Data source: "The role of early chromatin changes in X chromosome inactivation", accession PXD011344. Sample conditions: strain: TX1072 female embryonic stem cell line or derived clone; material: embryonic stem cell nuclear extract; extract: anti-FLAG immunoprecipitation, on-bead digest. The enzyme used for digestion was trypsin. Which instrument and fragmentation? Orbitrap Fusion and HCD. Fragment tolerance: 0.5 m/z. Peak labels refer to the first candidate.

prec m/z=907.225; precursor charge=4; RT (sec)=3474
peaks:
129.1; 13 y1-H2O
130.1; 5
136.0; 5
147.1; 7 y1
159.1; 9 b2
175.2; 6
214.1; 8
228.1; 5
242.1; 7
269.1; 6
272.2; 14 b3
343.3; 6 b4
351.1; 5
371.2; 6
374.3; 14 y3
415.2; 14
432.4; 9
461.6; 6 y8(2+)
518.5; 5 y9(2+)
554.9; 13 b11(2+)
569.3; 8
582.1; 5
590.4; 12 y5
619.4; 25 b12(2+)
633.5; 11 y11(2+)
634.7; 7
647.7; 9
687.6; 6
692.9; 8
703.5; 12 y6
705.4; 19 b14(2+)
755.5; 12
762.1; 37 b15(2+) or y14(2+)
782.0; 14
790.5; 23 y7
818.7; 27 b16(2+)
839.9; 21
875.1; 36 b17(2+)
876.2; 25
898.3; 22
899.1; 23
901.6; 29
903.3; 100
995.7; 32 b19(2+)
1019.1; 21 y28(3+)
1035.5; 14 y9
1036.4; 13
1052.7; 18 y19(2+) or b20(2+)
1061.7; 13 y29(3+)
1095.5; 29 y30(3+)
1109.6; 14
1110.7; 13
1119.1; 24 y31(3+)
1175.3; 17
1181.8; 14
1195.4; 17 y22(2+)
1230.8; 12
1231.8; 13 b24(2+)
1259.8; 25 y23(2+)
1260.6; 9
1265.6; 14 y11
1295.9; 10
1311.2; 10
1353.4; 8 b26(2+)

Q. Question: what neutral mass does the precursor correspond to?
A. (m/z − 1.00728) × 4 = 3624.871 Da.

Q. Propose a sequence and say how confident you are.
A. TGLATKDGNLHEGDIILKINGTVTENMSLTDARK (0.99)

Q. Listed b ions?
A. b2, b3, b4, b11, b12, b14, b16, b17, b19, b24 and b26.

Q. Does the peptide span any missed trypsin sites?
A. Yes: after K6, K18 and R33 (3 in all).

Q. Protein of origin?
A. Tight junction protein 2 (Tjp2, Q9Z0U1), residues 315 to 348.

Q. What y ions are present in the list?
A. y1, y3, y5, y6, y7, y8, y9, y11, y22, y23, y28, y29, y30 and y31.